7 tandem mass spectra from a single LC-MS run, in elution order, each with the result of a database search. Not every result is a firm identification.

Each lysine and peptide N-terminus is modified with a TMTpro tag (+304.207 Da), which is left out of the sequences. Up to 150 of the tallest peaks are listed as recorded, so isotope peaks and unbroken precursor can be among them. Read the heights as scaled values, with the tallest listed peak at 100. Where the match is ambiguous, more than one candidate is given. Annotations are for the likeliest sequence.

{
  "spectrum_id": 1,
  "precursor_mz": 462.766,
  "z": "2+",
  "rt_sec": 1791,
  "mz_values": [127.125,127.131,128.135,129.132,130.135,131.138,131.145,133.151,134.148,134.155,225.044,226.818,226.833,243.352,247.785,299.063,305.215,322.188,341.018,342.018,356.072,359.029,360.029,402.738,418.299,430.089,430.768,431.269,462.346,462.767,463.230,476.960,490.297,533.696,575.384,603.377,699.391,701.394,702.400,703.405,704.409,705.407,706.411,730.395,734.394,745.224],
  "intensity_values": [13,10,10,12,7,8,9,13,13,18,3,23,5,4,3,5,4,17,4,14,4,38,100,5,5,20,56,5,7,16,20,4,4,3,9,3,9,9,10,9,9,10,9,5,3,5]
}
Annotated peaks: none made
ID: no confident match

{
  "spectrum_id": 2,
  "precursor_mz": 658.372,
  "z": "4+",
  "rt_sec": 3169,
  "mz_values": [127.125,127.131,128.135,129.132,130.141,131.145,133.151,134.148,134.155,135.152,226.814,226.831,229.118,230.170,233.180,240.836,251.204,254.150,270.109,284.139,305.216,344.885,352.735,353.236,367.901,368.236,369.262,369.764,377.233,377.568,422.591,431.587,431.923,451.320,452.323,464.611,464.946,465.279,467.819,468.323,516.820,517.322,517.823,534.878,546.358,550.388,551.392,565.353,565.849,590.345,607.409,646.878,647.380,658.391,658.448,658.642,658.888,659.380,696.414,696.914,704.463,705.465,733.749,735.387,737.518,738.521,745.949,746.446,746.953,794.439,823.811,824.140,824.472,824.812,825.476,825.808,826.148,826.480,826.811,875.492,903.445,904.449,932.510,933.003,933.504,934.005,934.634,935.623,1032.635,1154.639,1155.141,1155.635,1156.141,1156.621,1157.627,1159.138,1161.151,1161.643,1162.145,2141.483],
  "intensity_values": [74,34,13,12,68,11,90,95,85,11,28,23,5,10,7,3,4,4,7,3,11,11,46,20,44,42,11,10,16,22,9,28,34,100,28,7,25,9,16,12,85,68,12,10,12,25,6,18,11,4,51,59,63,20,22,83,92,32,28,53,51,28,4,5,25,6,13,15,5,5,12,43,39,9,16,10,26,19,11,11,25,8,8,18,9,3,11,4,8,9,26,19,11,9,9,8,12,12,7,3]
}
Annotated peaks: none made
ID: not identified

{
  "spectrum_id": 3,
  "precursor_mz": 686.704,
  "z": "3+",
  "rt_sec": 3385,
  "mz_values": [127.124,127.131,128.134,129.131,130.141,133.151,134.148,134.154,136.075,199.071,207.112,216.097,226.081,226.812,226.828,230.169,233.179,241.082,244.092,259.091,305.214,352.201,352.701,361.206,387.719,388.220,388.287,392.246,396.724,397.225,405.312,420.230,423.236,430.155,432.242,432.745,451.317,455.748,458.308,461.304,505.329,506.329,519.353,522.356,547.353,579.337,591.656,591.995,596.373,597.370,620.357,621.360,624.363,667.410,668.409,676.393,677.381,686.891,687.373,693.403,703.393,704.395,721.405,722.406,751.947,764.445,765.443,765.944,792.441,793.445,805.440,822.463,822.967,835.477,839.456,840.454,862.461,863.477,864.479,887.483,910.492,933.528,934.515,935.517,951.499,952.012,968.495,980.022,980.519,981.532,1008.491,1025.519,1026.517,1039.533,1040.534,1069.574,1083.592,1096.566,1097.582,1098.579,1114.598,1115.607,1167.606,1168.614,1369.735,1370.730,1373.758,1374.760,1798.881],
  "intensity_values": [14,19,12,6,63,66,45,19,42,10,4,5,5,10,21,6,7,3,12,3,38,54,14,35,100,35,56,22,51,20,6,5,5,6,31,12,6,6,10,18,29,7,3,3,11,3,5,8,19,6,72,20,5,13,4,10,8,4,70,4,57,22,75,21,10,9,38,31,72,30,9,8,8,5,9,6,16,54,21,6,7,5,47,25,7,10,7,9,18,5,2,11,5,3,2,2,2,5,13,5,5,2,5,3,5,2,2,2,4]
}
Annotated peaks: none made
ID: unknown

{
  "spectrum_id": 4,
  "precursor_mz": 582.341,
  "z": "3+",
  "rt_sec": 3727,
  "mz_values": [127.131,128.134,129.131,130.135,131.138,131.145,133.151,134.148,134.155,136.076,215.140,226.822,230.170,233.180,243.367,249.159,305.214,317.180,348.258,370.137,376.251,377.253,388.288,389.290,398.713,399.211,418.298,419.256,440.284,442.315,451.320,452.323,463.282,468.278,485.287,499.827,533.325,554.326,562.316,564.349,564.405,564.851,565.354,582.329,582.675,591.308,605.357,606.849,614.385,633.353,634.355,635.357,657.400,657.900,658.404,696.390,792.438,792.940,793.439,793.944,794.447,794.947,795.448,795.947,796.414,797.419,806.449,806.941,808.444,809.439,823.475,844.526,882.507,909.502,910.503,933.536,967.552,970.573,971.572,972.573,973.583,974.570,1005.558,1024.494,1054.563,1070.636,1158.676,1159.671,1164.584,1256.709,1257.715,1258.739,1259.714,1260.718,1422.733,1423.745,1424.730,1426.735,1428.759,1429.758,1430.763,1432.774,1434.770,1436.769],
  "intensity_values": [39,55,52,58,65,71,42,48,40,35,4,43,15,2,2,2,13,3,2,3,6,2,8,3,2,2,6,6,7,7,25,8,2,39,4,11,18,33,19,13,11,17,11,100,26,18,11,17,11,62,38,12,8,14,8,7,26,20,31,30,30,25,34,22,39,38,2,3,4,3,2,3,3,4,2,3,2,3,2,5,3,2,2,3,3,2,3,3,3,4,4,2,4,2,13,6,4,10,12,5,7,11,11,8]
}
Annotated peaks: 451.320 -> y1 +K, 564.405 -> y2 +I, 606.849 -> y7^2, 418.298 -> b1 +L, 533.325 -> b2 +D, 696.390 -> b3 +Y, 591.308 -> b7^2, 1164.584 -> b7-NH3, 136.076 -> imm(Y), 305.214 -> intact tag, 127.131 -> reporter, 128.134 -> reporter, 129.131 -> reporter, 130.135 -> reporter, 131.138 -> reporter, 131.145 -> reporter, 133.151 -> reporter, 134.148 -> reporter, 134.155 -> reporter, 452.323 -> y1 iso1
ID: LDYVRDDIK
Probability correct: 80%
Not ruled out: something else 20%

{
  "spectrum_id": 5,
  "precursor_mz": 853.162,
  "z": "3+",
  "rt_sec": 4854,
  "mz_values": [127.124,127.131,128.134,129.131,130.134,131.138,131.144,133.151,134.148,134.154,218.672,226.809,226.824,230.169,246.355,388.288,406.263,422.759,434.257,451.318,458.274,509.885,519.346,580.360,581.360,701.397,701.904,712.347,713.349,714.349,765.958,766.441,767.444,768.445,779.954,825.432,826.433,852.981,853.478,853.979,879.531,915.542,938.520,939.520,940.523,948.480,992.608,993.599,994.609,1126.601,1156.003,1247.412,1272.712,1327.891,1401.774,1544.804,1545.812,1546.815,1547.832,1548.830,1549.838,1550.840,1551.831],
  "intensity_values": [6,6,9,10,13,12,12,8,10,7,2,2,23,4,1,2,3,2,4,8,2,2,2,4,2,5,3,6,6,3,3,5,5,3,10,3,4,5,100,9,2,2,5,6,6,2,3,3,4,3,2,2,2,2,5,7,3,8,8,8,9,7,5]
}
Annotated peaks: none made
ID: unassigned

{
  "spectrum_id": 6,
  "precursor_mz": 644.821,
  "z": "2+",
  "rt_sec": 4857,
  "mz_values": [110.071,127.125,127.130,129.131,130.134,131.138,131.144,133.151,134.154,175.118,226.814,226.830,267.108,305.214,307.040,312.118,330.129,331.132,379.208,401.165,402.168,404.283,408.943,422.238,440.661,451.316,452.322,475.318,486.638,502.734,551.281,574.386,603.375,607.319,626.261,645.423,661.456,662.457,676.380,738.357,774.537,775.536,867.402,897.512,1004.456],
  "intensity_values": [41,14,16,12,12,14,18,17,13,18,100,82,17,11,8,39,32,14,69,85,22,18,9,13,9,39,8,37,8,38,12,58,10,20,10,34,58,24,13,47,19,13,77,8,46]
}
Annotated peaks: none made
ID: no confident match

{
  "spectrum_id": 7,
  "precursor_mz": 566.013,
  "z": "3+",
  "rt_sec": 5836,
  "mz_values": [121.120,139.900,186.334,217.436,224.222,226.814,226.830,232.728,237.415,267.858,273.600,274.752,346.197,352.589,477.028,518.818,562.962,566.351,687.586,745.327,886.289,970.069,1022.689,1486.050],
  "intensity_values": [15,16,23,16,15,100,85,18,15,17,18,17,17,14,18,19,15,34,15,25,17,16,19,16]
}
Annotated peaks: none made
ID: not identified

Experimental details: The sample was prepared from Bdellovibrio bacteriovorus HD100. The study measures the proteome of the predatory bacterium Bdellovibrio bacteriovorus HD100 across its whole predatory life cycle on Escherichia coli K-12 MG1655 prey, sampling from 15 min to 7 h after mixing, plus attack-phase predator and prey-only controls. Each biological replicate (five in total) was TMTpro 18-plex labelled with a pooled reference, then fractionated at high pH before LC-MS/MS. Conditions of this sample: strain: HD100 and K-12 MG1655; material: cell pellet; genotype: wild type; medium: Ca/HEPES buffer. Digestion of the proteins employed trypsin. Mass spectrometer used: Orbitrap Fusion Lumos.